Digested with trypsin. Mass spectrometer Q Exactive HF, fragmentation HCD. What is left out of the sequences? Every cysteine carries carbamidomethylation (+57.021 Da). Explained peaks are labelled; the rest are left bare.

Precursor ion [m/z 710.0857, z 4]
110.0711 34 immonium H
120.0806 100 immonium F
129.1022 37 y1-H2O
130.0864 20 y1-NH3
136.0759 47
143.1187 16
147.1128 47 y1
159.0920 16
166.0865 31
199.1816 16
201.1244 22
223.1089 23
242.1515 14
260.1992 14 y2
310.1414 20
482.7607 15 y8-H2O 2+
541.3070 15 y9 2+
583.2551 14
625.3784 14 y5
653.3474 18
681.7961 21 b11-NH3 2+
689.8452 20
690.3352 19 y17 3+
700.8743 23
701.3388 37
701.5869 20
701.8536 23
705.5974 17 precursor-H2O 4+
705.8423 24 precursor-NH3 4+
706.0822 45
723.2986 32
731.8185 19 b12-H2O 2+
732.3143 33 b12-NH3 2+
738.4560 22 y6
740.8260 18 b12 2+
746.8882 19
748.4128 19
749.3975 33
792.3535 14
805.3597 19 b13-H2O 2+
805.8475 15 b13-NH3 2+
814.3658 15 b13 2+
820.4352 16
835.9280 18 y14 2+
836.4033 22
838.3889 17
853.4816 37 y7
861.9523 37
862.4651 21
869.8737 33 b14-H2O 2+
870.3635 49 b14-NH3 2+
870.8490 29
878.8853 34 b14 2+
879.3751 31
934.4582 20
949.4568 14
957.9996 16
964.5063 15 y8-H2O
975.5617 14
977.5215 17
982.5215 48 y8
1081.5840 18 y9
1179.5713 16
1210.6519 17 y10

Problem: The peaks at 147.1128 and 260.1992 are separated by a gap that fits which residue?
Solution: Between the peaks lies a gap of 113.0864, matching leucine or isoleucine (L/I), for which the residue mass is 113.0841.

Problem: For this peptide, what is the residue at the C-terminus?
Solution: Lysine [K].

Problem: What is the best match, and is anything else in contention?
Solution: QFEHLNHM(ox)NPDTFEVEDLDHLIK (0.99)

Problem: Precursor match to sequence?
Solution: The m/z should be 710.0854 in theory, so the error is +0.4 ppm.

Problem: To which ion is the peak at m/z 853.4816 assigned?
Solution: The peak at m/z 853.4816 belongs to y7, i.e. the last 7 residues (DLDHLIK), charge 1+.